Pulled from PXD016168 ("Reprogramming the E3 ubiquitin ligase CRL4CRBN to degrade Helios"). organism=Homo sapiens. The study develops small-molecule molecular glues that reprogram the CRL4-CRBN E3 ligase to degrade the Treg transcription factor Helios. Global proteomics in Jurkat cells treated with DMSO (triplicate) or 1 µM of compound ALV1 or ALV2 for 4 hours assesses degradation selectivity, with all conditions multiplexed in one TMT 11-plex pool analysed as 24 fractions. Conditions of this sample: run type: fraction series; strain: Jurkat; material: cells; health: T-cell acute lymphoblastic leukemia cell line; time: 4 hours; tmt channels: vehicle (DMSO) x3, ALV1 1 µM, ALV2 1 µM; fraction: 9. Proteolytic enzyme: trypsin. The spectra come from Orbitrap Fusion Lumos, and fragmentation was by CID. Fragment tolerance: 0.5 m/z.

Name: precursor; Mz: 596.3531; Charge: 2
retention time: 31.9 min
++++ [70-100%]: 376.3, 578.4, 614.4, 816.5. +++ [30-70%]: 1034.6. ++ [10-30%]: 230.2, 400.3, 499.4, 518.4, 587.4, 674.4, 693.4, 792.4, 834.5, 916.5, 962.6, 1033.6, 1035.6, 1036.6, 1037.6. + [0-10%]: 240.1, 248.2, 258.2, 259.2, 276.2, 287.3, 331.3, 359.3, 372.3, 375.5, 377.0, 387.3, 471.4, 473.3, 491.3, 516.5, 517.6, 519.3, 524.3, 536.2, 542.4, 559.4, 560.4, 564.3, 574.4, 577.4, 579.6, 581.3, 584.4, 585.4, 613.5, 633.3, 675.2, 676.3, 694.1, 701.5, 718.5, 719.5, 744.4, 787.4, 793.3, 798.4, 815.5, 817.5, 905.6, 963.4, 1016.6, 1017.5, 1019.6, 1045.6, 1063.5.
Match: (tmt)-GLVDSDK(tmt)
Estimated confidence: 99%
Error: +0.3 ppm
Protein match: DNA ligase 1 (LIG1, P18858)
Position in protein: 860-866
Organism: Homo sapiens
Order not fixed by the main ion series: none
Annotation:
287.3  b1
359.3  y1-NH3
372.3  a2
376.3  y1
400.3  b2
471.4  a3
473.3  y2-H2O
491.3  y2
499.4  b3
578.4  y3
587.4  precursor-H2O++
614.4  b4
693.4  y4
701.5  b5
792.4  y5
793.3  y5 iso1
816.5  b6
817.5  b6 iso1
905.6  y6